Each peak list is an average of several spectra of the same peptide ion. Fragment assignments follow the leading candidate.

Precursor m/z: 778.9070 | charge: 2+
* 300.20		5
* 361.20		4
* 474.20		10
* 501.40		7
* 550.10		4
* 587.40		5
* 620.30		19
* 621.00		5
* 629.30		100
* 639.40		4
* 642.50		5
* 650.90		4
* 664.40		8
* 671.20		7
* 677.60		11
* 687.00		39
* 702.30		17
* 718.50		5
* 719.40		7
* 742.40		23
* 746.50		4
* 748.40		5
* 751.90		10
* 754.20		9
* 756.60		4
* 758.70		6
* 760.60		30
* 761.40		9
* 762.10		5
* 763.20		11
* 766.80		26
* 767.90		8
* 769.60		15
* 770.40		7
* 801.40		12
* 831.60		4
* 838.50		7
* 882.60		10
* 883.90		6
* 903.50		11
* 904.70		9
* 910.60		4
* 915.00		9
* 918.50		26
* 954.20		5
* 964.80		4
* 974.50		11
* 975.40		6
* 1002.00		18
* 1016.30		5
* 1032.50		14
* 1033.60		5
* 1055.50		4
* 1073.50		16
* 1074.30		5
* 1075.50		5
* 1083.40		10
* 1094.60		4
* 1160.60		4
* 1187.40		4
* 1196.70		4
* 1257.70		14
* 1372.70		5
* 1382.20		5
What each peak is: 361.20 is y2, 474.20 is y3, 587.40 is y4, 702.30 is y5, 801.40 is y6, 1073.50 is y9, 1160.60 is y10, 1257.70 is y11, 629.30 is y11^2, 1372.70 is y12, 687.00 is y12^2, 300.20 is b3, 1083.40 is b11, 620.30 is y11-18^2, 769.60 is precursor-18^2, 1074.30 is y9 isotope
Proposed peptide: AIDPSGTNVDLLWR
Reliability: near certain
Elemental formula: C69H109N19O22
Source protein: SWI/SNF chromatin-remodeling complex subunit snf22 (snf22, O94421)
Protein's organism: Schizosaccharomyces pombe
Order taken from the database: A1-I2, G6-N8, W13-R14

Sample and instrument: Taxon: Schizosaccharomyces pombe. Fragmentation by CID. Fragment m/z values are accurate only to about 0.5.